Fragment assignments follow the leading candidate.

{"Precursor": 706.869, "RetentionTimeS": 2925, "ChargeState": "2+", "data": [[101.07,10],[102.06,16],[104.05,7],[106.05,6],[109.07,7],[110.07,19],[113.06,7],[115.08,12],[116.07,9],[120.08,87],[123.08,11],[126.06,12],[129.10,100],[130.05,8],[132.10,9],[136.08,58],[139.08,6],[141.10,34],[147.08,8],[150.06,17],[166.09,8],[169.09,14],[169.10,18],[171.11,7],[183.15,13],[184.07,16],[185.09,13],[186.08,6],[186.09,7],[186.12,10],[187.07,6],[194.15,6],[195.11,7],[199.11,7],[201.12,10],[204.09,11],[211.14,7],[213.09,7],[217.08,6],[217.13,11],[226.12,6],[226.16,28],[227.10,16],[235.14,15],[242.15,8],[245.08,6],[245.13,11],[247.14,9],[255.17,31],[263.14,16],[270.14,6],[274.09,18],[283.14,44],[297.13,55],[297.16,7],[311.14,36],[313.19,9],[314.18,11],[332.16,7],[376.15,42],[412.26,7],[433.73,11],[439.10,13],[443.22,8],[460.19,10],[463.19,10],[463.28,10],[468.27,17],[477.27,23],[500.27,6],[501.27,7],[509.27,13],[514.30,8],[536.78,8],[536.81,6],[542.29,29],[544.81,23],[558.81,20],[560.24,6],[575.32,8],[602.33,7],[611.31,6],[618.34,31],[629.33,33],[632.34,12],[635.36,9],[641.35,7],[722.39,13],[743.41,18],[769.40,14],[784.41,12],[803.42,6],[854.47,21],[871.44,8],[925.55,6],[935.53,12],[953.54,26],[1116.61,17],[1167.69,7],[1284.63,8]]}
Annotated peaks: {"y1 +M": 150.06, "y2 +F": 297.13, "y3 +Y": 460.19, "y6 +PKV": 784.41, "y7 +S": 871.44, "y11": 1284.63, "b2 +KG": 186.12, "b3 +Q": 314.18, "b4 +E": 443.22, "b5 +V": 542.29, "b6 +S": 629.33, "b8 +PK": 854.47, "b9 +V": 953.54, "b9^2": 477.27, "b10 +Y": 1116.61, "b10^2": 558.81, "b11^2 +F": 632.34, "b2-NH3": 169.10, "b3-NH3": 297.16, "b6-H2O": 611.31, "b9-H2O": 935.53, "b9-H2O^2": 468.27, "a5": 514.30, "a9": 925.55, "SPK internal": 313.19, "VSPK internal": 412.26, "PKVYF internal": 635.36, "imm Q": 101.07, "imm E": 102.06, "imm M": 104.05, "imm F": 120.08, "imm Y": 136.08}
Peptide candidates: {"KGQEVSPKVYFM": 0.99}
Modifications: none | Theoretical neutral mass: 1411.7170 Da | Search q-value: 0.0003 | Residues whose order the peaks leave open: P7-K8

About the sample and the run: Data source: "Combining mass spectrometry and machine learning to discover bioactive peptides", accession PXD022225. The specimen is from Mus musculus. Conditions of this sample: material: brain; strain: C57BL/KS; genotype: Lepr db/+; health: lean control; time: age 15 weeks. Measurement was carried out with no protease digestion. Which fragmentation method? HCD.